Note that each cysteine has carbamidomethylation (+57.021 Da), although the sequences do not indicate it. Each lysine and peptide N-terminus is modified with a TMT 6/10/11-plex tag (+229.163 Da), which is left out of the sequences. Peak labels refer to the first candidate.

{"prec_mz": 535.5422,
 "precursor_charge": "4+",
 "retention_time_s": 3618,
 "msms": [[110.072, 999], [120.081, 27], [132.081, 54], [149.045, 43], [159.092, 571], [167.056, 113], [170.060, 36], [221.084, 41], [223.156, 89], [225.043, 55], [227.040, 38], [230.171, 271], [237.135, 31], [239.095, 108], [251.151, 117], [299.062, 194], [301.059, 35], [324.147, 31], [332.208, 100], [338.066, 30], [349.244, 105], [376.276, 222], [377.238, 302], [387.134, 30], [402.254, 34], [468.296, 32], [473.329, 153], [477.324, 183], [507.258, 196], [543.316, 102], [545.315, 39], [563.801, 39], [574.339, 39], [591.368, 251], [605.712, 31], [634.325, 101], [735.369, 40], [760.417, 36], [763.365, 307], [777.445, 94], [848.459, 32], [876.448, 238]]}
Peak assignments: y1 +K = 376.276; y2 +T = 477.324; y3 +N = 591.368; y4 +W = 777.445; b1 +F = 377.238; b3 +PC = 634.325; b4 +E = 763.365; b5 +L = 876.448; b6^2 +H = 507.258; b7^2 +L = 563.801; y3-NH3 = 574.339; y4-NH3 = 760.417; a1 = 349.244; a4 = 735.369; a5 = 848.459; int. LH-CO = 223.156; int. VH = 237.135; int. LH = 251.151; int. HW = 324.147; int. PCE = 387.134; immonium H = 110.072; immonium F = 120.081; immonium W = 159.092; tag ion = 230.171
Best candidate: FPCELHLVHWNTK, 99%
Chemical formula: C94[13C]8H153N23[15N]2O23S | Precursor error: -4.9 ppm | Explained intensity: 78% | Cleavages seen: 10 of 12 | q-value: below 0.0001 | Protein: Carbonic anhydrase (cahz, Q92051) | Residues the ladder does not order: P2-C3, V8-H9

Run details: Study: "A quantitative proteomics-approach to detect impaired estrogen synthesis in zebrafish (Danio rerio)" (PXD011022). The sample was sourced from Danio rerio. Sample conditions: material: testis; time: 21 days exposure. Enzymatic digestion was performed using trypsin. The instrument used was Q Exactive.